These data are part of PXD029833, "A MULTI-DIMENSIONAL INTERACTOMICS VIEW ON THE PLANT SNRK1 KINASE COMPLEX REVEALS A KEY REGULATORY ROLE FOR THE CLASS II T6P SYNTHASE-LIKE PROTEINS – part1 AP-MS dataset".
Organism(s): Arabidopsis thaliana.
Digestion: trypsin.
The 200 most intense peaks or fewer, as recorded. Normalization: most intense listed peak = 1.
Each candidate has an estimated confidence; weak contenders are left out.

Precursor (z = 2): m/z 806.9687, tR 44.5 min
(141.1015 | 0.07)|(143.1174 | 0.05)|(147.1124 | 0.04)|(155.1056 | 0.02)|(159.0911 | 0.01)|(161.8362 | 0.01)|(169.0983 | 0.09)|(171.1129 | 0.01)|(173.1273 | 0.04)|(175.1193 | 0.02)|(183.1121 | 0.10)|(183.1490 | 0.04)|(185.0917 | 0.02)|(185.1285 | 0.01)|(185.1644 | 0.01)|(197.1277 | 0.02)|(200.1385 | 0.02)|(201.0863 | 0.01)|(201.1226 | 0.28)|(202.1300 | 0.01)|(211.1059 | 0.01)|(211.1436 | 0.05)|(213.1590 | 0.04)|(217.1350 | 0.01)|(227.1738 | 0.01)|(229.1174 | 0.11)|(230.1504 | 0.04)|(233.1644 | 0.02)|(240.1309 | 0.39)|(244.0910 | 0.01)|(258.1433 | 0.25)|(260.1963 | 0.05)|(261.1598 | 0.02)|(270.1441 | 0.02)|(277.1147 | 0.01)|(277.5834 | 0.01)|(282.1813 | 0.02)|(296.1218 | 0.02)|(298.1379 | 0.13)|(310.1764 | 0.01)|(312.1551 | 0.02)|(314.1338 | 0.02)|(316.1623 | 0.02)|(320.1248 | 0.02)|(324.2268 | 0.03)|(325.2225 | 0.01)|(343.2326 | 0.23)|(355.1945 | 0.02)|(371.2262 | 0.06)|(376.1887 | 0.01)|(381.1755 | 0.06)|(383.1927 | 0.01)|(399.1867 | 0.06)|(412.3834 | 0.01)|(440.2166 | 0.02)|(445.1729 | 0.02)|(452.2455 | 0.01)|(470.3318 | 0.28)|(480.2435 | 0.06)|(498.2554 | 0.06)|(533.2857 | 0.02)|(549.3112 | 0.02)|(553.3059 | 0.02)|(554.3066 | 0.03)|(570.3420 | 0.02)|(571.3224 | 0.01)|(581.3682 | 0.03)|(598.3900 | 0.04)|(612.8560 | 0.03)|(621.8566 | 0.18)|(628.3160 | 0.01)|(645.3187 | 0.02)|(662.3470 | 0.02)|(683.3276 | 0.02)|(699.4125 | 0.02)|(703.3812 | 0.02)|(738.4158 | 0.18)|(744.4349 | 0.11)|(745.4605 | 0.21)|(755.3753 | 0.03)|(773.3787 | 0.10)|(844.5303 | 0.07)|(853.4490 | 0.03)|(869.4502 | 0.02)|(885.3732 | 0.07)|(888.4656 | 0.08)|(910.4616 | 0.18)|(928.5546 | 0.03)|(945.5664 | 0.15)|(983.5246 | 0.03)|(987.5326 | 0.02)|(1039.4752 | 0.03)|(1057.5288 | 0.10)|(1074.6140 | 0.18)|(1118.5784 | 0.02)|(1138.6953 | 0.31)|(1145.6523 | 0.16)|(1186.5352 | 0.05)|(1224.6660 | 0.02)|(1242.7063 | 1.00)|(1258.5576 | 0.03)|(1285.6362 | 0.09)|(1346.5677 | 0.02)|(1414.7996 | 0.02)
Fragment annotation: 147.11 = y1 +K, 260.20 = y2 +L, 470.33 = y4 +PL, 598.39 = y5 +Q, 745.46 = y6 +F, 844.53 = y7 +V, 945.57 = y8 +T, 1074.61 = y9 +E, 1145.65 = y10 +A, 1242.71 = y11 +P, 621.86 = y11^2, 201.12 = b2 +LS, 258.14 = b3 +G, 371.23 = b4 +L, 581.37 = y5-17, 928.55 = y8-17, 612.86 = y11-18^2, 183.11 = b2-18, 240.13 = b3-18, 173.13 = a2, 230.15 = a3, 343.23 = a4, 141.10 = internal-PA-28, 143.12 = internal-GL-28, 169.10 = internal-PA, 171.11 = internal-GL, 183.15 = internal-LP-28, 201.09 = internal-AE, 211.14 = internal-LP, 227.17 = internal-LL, 282.18 = internal-LPA, 298.14 = internal-PAE, 324.23 = internal-PLL, 355.19 = internal-SGLP, 399.19 = internal-PAET, 498.26 = internal-PAETV, 645.32 = internal-PAETVF
Match: LSGLPAETVFQPLLK
Conf.: 99%
Calculated mass: 1611.9236 Da | Precursor error: -0.5 ppm | Intensity explained: 64% | Cleavages seen: 12 of 14 | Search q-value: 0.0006